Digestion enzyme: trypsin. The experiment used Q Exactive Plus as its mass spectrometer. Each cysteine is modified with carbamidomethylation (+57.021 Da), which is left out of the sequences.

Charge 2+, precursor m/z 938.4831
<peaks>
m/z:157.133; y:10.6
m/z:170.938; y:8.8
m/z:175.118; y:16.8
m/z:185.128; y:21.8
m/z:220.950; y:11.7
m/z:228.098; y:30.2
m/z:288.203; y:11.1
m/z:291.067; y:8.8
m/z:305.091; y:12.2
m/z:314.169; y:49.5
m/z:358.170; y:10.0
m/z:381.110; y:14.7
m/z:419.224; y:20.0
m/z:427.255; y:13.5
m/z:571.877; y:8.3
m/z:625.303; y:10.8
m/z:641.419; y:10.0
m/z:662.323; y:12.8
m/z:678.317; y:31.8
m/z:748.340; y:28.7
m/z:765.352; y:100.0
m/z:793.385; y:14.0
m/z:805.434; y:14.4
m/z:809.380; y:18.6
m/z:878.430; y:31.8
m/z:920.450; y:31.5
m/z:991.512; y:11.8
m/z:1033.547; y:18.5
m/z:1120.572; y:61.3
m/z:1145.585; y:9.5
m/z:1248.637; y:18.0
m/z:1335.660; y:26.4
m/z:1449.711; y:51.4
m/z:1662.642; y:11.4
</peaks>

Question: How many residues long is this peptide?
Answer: 17 residues in total.

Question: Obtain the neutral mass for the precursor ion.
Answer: Result 1874.952 Da; calc: (m/z − 1.00728) × 2.

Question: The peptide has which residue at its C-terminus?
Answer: Arginine, written R.

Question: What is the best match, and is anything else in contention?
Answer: ALEINSQSLDNNAAFIR, secure, 99%

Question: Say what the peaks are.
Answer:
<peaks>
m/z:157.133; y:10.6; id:a2
m/z:170.938; y:8.8; id:?
m/z:175.118; y:16.8; id:y1
m/z:185.128; y:21.8; id:b2
m/z:220.950; y:11.7; id:?
m/z:228.098; y:30.2; id:?
m/z:288.203; y:11.1; id:y2
m/z:291.067; y:8.8; id:?
m/z:305.091; y:12.2; id:?
m/z:314.169; y:49.5; id:b3
m/z:358.170; y:10.0; id:?
m/z:381.110; y:14.7; id:?
m/z:419.224; y:20.0; id:?
m/z:427.255; y:13.5; id:b4
m/z:571.877; y:8.3; id:?
m/z:625.303; y:10.8; id:?
m/z:641.419; y:10.0; id:?
m/z:662.323; y:12.8; id:?
m/z:678.317; y:31.8; id:?
m/z:748.340; y:28.7; id:?
m/z:765.352; y:100.0; id:?
m/z:793.385; y:14.0; id:?
m/z:805.434; y:14.4; id:y7
m/z:809.380; y:18.6; id:?
m/z:878.430; y:31.8; id:?
m/z:920.450; y:31.5; id:y8
m/z:991.512; y:11.8; id:?
m/z:1033.547; y:18.5; id:y9
m/z:1120.572; y:61.3; id:y10
m/z:1145.585; y:9.5; id:?
m/z:1248.637; y:18.0; id:y11
m/z:1335.660; y:26.4; id:y12
m/z:1449.711; y:51.4; id:y13
m/z:1662.642; y:11.4; id:?
</peaks>

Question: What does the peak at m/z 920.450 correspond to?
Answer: m/z 920.450 is identified as y8, representing the last 8 residues (DNNAAFIR), charge 1+.

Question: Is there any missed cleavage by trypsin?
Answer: It has none.